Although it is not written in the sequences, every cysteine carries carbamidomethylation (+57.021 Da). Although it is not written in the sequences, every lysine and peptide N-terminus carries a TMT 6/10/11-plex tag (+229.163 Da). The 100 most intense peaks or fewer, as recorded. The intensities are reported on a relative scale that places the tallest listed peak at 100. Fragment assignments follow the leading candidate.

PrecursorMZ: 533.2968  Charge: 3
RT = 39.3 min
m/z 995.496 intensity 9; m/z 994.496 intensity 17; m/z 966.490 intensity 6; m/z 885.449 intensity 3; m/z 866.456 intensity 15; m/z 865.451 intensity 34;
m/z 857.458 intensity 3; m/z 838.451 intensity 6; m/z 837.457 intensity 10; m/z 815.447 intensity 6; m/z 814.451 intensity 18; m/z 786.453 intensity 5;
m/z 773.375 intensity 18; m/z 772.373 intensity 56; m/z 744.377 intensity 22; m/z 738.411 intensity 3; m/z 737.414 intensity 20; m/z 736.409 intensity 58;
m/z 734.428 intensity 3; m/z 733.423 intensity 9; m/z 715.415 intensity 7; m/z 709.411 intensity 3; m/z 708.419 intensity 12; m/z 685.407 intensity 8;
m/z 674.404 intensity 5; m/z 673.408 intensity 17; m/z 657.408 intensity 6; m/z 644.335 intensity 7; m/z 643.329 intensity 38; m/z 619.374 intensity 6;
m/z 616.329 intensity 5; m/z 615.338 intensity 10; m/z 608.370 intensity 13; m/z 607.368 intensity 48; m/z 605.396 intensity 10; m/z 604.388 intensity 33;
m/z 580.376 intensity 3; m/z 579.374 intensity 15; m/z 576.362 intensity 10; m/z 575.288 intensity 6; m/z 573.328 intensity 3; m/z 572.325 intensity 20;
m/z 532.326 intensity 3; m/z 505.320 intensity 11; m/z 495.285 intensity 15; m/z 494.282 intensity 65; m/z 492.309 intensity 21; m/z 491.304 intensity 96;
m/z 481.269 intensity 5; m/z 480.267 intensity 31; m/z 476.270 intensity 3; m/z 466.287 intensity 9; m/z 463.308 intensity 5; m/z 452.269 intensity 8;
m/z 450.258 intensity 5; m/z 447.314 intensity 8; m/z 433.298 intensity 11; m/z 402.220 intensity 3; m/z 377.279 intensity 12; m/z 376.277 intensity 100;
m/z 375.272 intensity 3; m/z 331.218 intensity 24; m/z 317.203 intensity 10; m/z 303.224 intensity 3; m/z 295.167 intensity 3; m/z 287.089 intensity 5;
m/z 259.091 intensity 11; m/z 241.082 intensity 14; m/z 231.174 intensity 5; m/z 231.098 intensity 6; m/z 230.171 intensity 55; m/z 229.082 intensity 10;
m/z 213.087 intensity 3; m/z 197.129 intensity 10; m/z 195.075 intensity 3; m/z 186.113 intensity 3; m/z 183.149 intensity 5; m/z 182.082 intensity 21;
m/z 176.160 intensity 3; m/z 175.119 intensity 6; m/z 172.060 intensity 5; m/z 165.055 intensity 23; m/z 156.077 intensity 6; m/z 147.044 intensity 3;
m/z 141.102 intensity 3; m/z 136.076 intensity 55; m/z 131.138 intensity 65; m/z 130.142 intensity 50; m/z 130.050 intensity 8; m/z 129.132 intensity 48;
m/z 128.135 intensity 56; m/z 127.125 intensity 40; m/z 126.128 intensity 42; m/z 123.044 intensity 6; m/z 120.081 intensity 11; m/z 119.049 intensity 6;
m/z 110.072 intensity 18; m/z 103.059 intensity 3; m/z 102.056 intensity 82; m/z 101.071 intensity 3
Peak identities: 376.277 -> y1 +K, 491.304 -> y2 +D, 604.388 -> y3 +L, 331.218 -> b1 +T, 494.282 -> b2 +Y, 607.368 -> b3 +L, 736.409 -> b4 +E, 865.451 -> b5 +E, 994.496 -> b6 +E, 715.415 -> y4-H2O, 476.270 -> b2-H2O, 303.224 -> a1, 466.287 -> a2, 579.374 -> a3, 708.419 -> a4, 837.457 -> a5, 231.098 -> int EE-CO, 241.082 -> int EE-H2O, 259.091 -> int EE, 102.056 -> immonium E, 136.076 -> immonium Y, 230.171 -> whole tag, 126.128 -> reporter ion, 127.125 -> reporter ion, 128.135 -> reporter ion, 129.132 -> reporter ion, 130.142 -> reporter ion, 131.138 -> reporter ion, 103.059 -> immonium E M+1, 231.174 -> whole tag M+1, 377.279 -> y1 M+1, 492.309 -> y2 M+1, 495.285 -> b2 M+1, 580.376 -> a3 M+1, 605.396 -> y3 M+1, 608.370 -> b3 M+1, 737.414 -> b4 M+1, 738.411 -> b4 M+2, 866.456 -> b5 M+1, 995.496 -> b6 M+1
Rank 1: TYLEEELDK (very strong, 99%)
Modifications: only the fixed ones; Calculated mass: 1596.8652 Da; Precursor mass error: +2.1 ppm; Explained intensity: 68%; Protein match: Kynureninase (KYNU, Q16719); Position in protein: 85-93

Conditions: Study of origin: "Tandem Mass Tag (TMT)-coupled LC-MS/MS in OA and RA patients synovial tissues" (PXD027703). The sample was taken from Homo sapiens. Experimental condition: run type: fraction series; material: synovial tissue; mixed groups: rheumatoid arthritis pools and osteoarthritis pools; extract: high pH reversed-phase peptide fraction. Cleavage enzyme: trypsin. Run on Q Exactive, fragmented with HCD.